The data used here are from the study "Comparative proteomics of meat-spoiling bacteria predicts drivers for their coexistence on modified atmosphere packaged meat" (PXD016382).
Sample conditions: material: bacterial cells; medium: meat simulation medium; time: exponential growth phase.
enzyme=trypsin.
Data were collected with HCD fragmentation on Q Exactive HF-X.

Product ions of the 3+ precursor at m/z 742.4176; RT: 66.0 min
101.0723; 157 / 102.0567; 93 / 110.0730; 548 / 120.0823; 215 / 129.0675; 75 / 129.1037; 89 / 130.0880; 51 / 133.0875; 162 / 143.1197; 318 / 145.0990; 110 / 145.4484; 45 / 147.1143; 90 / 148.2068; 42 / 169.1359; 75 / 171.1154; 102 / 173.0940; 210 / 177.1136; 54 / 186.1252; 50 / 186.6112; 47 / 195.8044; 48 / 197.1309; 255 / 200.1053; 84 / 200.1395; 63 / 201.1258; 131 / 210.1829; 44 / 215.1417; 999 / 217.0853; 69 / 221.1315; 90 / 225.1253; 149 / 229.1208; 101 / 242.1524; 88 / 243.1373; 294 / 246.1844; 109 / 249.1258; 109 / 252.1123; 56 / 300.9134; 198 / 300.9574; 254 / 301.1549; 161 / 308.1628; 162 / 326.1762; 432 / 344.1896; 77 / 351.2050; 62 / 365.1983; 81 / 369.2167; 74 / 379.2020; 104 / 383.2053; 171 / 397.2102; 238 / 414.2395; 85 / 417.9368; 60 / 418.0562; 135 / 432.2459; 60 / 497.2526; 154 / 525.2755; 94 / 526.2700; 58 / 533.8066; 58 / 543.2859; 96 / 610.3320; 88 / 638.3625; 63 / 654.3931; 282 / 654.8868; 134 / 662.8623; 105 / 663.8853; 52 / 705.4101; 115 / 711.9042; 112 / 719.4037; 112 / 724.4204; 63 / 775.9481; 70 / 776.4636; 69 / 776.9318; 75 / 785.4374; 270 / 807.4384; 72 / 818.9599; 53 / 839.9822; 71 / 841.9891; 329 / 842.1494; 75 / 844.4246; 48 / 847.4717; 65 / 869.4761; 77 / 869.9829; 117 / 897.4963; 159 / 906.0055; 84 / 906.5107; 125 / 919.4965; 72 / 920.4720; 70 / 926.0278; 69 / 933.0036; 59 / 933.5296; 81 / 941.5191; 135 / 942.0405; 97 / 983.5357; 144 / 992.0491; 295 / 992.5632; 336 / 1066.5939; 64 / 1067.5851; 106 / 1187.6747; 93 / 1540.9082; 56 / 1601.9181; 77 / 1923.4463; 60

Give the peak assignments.
383.21 y3 +HLN | 497.25 y4 +N | 249.13 y4(2+) | 610.33 y5 +I | 654.39 y11(2+) | 711.90 y12(2+) +D | 785.44 y13(2+) +F | 841.99 y14(2+) +L | 906.01 y15(2+) +Q | 941.52 y16(2+) +A | 992.05 y17(2+) +T | 243.14 b2 +EI | 344.19 b3 +T | 543.29 b5 +AQ | 229.12 y2-NH3 | 365.20 y3-H2O | 776.93 y13-NH3(2+) | 897.50 y15-NH3(2+) | 933.00 y16-NH3(2+) | 983.54 y17-NH3(2+) | 225.13 b2-H2O | 326.18 b3-H2O | 397.21 b4-H2O | 525.28 b5-H2O | 638.36 b6-H2O | 102.06 a1 | 215.14 a2 | 145.10 int TA-CO | 173.09 int TA | 200.11 int AQ | 242.15 int QL | 252.11 int NH | 301.15 int TAQ | 414.24 int ITAQ | 101.07 imm. Q | 110.07 imm. H | 120.08 imm. F | 906.51 y15(2+)+i

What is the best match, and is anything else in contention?
EITAQLFDFRPLAIINHLN (high)

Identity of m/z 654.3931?
At m/z 654.3931: y11(2+), corresponding to the last 11 residues (FRPLAIINHLN), charge 2+.

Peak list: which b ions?
b2, b3 and b5.